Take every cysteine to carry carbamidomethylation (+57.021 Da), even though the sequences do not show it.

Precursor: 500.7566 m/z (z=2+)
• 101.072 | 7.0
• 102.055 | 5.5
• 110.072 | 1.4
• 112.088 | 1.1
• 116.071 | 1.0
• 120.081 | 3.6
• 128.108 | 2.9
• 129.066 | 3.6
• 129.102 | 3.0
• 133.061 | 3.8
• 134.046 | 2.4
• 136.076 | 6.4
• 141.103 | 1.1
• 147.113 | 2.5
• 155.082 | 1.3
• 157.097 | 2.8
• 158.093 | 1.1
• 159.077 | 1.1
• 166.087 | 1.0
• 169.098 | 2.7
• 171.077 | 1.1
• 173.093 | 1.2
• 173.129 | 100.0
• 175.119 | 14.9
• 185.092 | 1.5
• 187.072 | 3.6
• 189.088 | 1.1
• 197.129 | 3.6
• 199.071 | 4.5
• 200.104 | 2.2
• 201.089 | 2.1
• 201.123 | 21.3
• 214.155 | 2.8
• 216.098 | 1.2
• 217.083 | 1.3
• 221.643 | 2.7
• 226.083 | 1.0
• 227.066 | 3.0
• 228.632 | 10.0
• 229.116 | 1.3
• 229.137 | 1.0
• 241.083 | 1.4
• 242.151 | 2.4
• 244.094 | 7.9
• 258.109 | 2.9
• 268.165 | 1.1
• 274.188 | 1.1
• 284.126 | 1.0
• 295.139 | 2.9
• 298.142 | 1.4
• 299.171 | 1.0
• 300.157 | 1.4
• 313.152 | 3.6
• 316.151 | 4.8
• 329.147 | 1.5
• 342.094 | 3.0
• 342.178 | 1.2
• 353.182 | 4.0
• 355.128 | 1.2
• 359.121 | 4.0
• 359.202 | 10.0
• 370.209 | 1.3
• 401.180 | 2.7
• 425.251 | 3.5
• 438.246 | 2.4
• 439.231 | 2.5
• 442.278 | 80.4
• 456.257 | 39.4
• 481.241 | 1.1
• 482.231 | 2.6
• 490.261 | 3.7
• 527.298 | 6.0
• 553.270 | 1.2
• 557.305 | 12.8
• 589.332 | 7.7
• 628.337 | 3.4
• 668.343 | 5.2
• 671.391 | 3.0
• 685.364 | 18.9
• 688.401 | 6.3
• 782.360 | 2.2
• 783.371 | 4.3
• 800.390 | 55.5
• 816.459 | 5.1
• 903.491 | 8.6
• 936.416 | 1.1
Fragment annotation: 175.119: y1 +R, 274.188: y2 +V, 442.278: y4 +PA, 221.643: y4++, 557.305: y5 +D, 685.364: y6 +Q, 800.390: y7 +D, 201.123: b2 +SL, 316.151: b3 +D, 158.093: y1-NH3, 425.251: y4-NH3, 668.343: y6-NH3, 783.371: y7-NH3, 298.142: b3-H2O, 173.129: a2, 141.103: int PA-CO, 169.098: int PA, 216.098: int DQ-CO, 244.094: int DQ, 268.165: int PAV, 284.126: int DPA, 359.121: int DQD, 101.072: imm. Q, 112.088: imm. R-NH3
Assignment: SLDQDPAVR
ID confidence: firm, 99%
PTMs: none; Mass error: +0.1 ppm; Backbone bonds with an ion: 6 of 8; Precursor neutral mass: 999.499 Da; Order taken from the database: S1-L2, P6-A7

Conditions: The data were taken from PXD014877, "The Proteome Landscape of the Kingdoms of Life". Experimental condition: organism: Gallus gallus; fraction: high-pH fraction 7. enzyme=trypsin. These are HCD spectra acquired on Q Exactive.